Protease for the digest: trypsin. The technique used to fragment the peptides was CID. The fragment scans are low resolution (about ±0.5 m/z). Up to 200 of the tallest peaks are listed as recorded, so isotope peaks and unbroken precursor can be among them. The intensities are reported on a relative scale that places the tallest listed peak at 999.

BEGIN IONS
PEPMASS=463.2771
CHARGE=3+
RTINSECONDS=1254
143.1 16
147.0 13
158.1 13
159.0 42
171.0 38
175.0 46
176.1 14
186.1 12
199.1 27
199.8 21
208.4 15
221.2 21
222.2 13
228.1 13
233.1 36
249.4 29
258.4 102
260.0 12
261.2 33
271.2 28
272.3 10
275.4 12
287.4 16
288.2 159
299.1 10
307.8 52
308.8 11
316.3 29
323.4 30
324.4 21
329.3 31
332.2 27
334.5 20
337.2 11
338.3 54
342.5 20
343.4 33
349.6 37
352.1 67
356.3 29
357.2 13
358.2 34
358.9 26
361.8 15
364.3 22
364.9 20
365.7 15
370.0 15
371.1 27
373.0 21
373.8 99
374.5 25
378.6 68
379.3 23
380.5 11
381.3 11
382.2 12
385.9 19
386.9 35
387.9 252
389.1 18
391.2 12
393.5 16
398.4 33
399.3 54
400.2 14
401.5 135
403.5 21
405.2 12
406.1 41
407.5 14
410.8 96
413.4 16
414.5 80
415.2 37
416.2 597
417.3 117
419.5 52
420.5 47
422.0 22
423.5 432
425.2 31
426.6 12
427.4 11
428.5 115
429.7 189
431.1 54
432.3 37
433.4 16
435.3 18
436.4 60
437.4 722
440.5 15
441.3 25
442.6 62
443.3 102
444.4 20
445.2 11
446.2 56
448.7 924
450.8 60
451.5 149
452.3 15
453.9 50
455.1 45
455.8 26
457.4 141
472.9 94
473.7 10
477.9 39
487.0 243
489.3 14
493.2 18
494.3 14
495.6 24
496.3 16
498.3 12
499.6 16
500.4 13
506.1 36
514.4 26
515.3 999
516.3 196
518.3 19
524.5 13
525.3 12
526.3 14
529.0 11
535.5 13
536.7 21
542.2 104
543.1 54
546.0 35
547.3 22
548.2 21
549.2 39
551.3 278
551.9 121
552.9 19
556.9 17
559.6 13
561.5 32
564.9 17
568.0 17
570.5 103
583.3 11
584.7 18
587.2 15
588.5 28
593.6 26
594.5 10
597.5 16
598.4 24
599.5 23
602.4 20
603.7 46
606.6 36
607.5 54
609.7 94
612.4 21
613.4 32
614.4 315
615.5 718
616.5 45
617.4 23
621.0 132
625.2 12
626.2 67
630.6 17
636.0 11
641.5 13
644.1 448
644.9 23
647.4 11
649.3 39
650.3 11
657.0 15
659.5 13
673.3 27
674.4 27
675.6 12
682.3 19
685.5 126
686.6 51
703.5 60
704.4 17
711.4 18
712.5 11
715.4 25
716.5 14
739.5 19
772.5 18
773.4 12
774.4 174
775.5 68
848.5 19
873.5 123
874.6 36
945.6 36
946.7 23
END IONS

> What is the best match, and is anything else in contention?
TGKRPYAVVQLR - 99%

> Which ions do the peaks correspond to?
b2 159.0
y1 175.0
y4^2+ 258.4
y2 288.2
b7^2+ 387.9
y10^3+ 410.8
y3 416.2
y3 iso1 417.3
y11^3+ 429.7
b8^2+ 437.4
b4 443.3
b4 iso1 444.4
p-H2O^3+ 457.4
b9^2+ 487.0
y4 515.3
y4 iso1 516.3
y9^2+ or b10^2+ 551.3
y5 614.4
y10^2+ 615.5
y11^2+ 644.1
y6 685.5
y6 iso1 686.6
b6 703.5
b6 iso1 704.4
b7 774.4
b7 iso1 775.5
b8 873.5
b8 iso1 874.6
y8 945.6
y8 iso1 946.7